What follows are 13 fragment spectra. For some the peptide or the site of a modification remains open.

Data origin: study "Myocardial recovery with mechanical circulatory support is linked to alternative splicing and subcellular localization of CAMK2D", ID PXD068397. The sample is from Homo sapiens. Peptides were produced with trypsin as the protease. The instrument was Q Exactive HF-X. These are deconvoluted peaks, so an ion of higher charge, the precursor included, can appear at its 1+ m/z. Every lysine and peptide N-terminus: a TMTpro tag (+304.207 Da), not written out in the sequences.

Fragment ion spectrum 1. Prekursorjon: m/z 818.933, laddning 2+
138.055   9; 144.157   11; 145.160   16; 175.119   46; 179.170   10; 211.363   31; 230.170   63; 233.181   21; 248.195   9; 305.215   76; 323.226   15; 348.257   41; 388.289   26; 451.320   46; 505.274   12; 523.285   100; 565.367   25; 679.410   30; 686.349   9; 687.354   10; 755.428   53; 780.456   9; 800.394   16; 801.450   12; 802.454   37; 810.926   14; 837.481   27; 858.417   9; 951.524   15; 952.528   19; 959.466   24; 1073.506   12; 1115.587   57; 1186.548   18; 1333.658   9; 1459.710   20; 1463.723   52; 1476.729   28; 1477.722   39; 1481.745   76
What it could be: unknown

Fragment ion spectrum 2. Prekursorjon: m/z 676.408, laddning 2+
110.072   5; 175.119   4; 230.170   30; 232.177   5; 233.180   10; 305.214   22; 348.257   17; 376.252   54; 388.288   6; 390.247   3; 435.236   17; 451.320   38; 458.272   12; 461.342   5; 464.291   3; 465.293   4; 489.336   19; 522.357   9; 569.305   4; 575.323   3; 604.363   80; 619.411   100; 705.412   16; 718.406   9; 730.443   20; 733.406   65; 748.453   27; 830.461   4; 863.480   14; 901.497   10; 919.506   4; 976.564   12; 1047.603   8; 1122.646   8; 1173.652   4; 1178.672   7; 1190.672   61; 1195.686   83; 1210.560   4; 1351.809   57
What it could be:
* ALDEPAK, probability 95%
Modifications: only the fixed ones
Intensity explained: 66%
Cleavages seen: 6 of 6
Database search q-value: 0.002
Protein: Muscular LMNA-interacting protein (MLIP, Q5VWP3)
Species: Homo sapiens
Peak assignments: 619.411 -> y(3), 604.363 -> b(3), 733.406 -> b(4), 1351.809 -> parent, 376.252 -> b(1), 451.320 -> y(1), 748.453 -> y(4), 305.214 -> cleaved tag, 730.443 -> y(4)-H2O, 489.336 -> b(2), 348.257 -> a(1), 705.412 -> a(4), 863.480 -> y(5), 976.564 -> y(6), 901.497 -> b(6), 522.357 -> y(2), 461.342 -> a(2), 830.461 -> b(5)

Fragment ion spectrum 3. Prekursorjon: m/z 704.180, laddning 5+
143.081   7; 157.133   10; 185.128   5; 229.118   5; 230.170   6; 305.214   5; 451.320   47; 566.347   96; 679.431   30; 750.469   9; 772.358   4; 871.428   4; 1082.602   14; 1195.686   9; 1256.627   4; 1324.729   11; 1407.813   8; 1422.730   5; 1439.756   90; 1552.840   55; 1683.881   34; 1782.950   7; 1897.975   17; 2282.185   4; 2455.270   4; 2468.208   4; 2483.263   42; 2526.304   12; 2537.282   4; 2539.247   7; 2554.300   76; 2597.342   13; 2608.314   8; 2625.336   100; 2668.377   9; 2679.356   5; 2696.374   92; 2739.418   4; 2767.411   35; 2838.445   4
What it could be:
* HRLQNEIEDLMVDVERSNAAAAALDK, probability 99%
Modifications: only the fixed ones
Intensity explained: 96%
Cleavages seen: 17 of 25
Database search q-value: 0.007
Peak assignments: 2625.336 -> b(20), 566.347 -> y(2), 2696.374 -> b(21), 1439.756 -> b(9), 2554.300 -> b(19), 1552.840 -> b(10), 451.320 -> y(1), 2483.263 -> b(18), 2767.411 -> b(22), 1683.881 -> b(11), 679.431 -> y(3), 1897.975 -> b(13), 1082.602 -> b(6), 2597.342 -> a(20), 2526.304 -> a(19), 1324.729 -> b(8), 157.133 -> internal-AL-CO, 750.469 -> y(4), 1195.686 -> b(7), 2668.377 -> a(21), 2608.314 -> b(20)-NH3, 143.081 -> internal-AA, 1782.950 -> b(12), 2679.356 -> b(21)-NH3, 305.214 -> cleaved tag, 1422.730 -> b(9)-NH3, 185.128 -> internal-AL, 229.118 -> internal-DL, 2739.418 -> a(22), 2838.445 -> b(23), 2282.185 -> b(16), 2455.270 -> a(18), 2537.282 -> b(19)-NH3

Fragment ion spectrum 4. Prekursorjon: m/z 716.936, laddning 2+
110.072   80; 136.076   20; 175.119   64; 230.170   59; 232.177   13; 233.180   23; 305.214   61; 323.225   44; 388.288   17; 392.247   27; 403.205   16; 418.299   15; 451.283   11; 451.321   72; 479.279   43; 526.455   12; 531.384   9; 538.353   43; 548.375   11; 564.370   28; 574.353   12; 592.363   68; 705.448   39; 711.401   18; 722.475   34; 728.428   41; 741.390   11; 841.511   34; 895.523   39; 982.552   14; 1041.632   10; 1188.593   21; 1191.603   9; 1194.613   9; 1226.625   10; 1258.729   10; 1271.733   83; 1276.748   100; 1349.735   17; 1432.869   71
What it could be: none found

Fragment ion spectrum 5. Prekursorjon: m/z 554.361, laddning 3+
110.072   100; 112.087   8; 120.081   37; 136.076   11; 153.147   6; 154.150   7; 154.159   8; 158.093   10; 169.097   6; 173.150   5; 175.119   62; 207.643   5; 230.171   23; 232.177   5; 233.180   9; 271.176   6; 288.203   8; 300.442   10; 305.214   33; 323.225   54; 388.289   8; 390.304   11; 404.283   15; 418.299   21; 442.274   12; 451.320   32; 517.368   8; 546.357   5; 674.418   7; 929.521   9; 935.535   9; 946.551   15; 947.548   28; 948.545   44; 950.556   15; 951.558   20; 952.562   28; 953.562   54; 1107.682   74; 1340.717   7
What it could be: no confident match

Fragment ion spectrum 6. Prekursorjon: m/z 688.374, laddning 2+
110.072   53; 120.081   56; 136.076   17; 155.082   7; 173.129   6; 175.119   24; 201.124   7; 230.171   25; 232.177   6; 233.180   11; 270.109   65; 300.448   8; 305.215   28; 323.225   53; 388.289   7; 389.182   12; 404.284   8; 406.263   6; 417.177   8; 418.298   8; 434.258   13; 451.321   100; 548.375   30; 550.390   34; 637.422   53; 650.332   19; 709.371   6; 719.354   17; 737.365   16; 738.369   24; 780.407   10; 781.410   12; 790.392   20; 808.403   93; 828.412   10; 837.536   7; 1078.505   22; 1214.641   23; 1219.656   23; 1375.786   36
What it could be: unassigned

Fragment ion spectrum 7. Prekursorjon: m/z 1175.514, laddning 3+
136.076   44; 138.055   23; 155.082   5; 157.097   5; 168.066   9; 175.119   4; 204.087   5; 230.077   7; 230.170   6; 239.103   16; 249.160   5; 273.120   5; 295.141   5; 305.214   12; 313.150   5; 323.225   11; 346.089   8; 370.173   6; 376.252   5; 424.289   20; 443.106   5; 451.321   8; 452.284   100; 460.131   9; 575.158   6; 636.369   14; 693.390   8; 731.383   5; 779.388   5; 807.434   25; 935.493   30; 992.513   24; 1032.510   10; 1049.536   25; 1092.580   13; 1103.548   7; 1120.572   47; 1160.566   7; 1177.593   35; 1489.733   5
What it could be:
* FPSGNQGGAGPSQGSGGGTGGSVYTEDNDDDLYG, probability 90%
Modifications: only the fixed ones
Intensity explained: 83%
Cleavages seen: 11 of 33
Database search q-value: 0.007
Protein: Transitional endoplasmic reticulum ATPase (VCP, P55072)
Species: Homo sapiens
Peak assignments: 452.284 -> b(1), 1120.572 -> b(9), 136.076 -> immonium Y, 1177.593 -> b(10), 935.493 -> b(6), 1049.536 -> b(8), 807.434 -> b(5), 992.513 -> b(7), 424.289 -> a(1), 239.103 -> y(2), 636.369 -> b(3), 1092.580 -> a(9), 305.214 -> cleaved tag, 1032.510 -> b(8)-NH3, 460.131 -> internal-DNDD, 346.089 -> internal-DDD, 693.390 -> b(4), 230.077 -> internal-DN, 1103.548 -> b(9)-NH3, 1160.566 -> b(10)-NH3, 370.173 -> internal-GPSQ, 295.141 -> internal-PSQ-H2O, 313.150 -> internal-PSQ, 155.082 -> internal-GP, 1489.733 -> b(13), 273.120 -> internal-SQG

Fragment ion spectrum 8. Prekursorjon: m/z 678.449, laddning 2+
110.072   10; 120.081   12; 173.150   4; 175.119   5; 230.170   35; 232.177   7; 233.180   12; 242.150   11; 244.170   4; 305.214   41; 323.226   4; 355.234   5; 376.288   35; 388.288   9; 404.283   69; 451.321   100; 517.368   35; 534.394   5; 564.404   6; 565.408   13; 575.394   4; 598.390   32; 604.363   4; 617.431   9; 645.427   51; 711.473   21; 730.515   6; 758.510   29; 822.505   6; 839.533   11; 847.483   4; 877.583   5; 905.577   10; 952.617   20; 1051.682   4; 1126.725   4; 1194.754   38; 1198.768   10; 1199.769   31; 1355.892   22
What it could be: unknown

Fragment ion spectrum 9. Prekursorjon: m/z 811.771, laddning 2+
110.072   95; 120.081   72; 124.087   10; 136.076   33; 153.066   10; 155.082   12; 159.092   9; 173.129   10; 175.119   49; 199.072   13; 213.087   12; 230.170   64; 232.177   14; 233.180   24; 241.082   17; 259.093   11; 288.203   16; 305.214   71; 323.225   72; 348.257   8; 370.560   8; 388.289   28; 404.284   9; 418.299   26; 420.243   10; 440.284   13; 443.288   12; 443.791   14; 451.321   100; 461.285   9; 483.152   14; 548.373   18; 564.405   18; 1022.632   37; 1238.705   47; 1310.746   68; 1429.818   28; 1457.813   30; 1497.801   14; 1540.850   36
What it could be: unknown

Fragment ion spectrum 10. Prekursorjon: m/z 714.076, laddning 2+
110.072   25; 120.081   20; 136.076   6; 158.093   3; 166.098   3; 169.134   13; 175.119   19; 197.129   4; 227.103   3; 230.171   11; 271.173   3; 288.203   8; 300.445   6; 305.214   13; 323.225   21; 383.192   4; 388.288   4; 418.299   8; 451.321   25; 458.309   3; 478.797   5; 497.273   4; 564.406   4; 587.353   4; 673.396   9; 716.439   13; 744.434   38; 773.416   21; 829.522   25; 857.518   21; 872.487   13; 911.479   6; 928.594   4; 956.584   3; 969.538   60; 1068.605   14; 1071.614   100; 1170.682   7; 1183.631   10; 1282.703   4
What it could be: not identified

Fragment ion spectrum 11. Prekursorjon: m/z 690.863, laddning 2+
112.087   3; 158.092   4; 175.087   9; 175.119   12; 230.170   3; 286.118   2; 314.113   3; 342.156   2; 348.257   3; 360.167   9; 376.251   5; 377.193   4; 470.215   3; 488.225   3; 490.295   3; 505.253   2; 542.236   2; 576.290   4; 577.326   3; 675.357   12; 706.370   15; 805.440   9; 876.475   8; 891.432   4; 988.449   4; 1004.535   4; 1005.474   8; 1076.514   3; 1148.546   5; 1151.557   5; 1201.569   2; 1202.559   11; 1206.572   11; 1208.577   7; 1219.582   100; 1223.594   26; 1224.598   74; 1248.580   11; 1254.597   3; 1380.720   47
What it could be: unidentified

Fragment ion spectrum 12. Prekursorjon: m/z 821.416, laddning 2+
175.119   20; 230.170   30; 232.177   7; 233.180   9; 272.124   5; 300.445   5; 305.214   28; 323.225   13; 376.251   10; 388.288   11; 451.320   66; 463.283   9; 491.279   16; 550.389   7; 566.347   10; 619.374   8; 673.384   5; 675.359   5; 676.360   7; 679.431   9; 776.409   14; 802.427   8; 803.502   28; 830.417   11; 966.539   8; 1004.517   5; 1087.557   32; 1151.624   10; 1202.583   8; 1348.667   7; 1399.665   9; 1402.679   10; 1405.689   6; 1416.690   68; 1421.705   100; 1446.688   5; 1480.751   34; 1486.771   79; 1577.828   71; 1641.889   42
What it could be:
* ADM[Oxidation]VETQQLMR, probability 90%
Modifications: oxidation on M3
Intensity explained: 19%
Cleavages seen: 6 of 10
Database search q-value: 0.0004
Protein: EH domain-containing protein 2 (EHD2, Q9NZN4)
Species: Homo sapiens
Peak assignments: 1087.557 -> y(9)-CH4SO, 305.214 -> cleaved tag, 175.119 -> y(1), 491.279 -> b(2), 776.409 -> y(6), 376.251 -> b(1), 463.283 -> a(2), 1202.583 -> y(10)-CH4SO, 802.427 -> b(5)-CH4SO, 673.384 -> b(4)-CH4SO, 675.359 -> y(5), 1004.517 -> y(8)

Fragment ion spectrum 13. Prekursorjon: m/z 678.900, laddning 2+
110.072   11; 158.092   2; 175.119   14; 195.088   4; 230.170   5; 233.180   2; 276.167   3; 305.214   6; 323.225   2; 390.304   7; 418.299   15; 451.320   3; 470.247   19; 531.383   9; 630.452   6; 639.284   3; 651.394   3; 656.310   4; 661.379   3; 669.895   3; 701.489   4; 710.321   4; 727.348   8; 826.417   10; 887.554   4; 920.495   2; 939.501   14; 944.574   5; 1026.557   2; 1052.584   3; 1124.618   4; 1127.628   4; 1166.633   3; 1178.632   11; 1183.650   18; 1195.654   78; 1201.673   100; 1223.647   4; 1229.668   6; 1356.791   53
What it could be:
* LLVAGEGHTR, probability 99%
Modifications: only the fixed ones
Intensity explained: 44%
Cleavages seen: 8 of 9
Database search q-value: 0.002
Protein: Alanine aminotransferase 1 (GPT, P24298)
Species: Homo sapiens
Peak assignments: 1356.791 -> parent, 470.247 -> y(4), 418.299 -> b(1), 939.501 -> y(9), 175.119 -> y(1), 110.072 -> immonium H, 826.417 -> y(8), 531.383 -> b(2), 727.348 -> y(7), 390.304 -> a(1), 630.452 -> b(3), 305.214 -> cleaved tag, 944.574 -> b(7), 887.554 -> b(6), 656.310 -> y(6), 701.489 -> b(4), 710.321 -> y(7)-NH3, 276.167 -> y(2), 639.284 -> y(6)-NH3, 669.895 -> parent-H2O++, 158.092 -> y(1)-NH3